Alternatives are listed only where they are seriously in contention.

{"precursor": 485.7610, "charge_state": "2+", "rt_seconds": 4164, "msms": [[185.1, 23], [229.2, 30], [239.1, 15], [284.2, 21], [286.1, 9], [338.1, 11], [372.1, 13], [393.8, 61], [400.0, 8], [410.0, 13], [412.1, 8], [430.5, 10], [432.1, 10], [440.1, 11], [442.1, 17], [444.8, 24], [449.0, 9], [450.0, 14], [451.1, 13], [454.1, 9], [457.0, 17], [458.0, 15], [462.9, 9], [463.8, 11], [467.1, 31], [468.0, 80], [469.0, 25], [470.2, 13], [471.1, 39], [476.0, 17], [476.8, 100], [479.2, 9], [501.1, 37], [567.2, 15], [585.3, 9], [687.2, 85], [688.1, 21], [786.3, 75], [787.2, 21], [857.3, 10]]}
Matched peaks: parent-H2O(2+) at 476.8 | y(4) at 687.2 | y(5) at 786.3 | y(5)(2+) at 393.8 | y(3) at 501.1 | b(2) at 185.1 | y(4)+i at 688.1 | b(3) at 284.2 | y(5)+i at 787.2 | y(2) at 338.1 | y(6) at 857.3
Peptide candidates:
1. LAVWYYR (99%)
PTMs: none | Mass error: +0.2 ppm | Taxon: Escherichia coli | Residues whose order the peaks leave open: Y6-R7

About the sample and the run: Biological source: Escherichia coli. Experimental condition: method: C18 nanoLC, Orbitrap Fusion Lumos, positive mode, DDA CID. Proteins were cut into peptides with trypsin. Fragmentation mode: CID. MS2 resolution: low (0.5 m/z tolerance).